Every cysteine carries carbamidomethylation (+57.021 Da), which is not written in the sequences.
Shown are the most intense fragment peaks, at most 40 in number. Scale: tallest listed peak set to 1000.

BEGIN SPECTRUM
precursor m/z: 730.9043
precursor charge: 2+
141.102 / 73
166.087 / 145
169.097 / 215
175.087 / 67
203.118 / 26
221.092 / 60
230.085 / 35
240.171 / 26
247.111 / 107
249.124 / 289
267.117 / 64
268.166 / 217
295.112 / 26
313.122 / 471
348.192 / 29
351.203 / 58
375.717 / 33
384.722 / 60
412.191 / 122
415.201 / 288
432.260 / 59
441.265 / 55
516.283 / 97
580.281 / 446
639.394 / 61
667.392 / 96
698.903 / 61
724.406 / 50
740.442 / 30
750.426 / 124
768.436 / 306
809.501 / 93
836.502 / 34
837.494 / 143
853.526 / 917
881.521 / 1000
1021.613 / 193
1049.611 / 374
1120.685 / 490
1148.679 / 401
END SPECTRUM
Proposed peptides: {"RLNSPVTIPAVM[Oxidation]F": "very high, 99%"}
Modified residues: oxidation on M12
Calculated monoisotopic mass: 1459.7857 Da
Cleavages seen: 6 of 12
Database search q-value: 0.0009
Source protein: Prostaglandin E2 receptor EP4 subtype (Ptger4, P32240)
Protein positions: 41-53
Measured neutral mass: 1459.794 Da
Stretches of unproven order: R1-V6, P9-A10
Fragment annotation: {"881.521": "b8", "853.526": "a8", "1120.685": "a11", "313.122": "y2", "580.281": "y5", "1148.679": "b11", "1049.611": "b10", "768.436": "b7", "249.124": "y2-CH4SO", "415.201": "internal PAVM[Oxidation]", "268.166": "internal PAV", "169.097": "internal PA", "1021.613": "a10", "166.087": "y1", "750.426": "b7-H2O", "412.191": "y3", "247.111": "internal VM[Oxidation]", "516.283": "y5-CH4SO", "667.392": "b6", "141.102": "internal PA-CO", "698.903": "prec-CH4SO++", "639.394": "a6", "384.722": "b7++", "432.260": "b8-H2O++", "441.265": "b8++", "375.717": "b7-H2O++", "740.442": "a7", "348.192": "y3-CH4SO", "295.112": "y2-H2O"}

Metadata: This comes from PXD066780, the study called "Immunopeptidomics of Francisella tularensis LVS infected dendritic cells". There was no protease digestion in this experiment. Acquisition instrument: Q Exactive.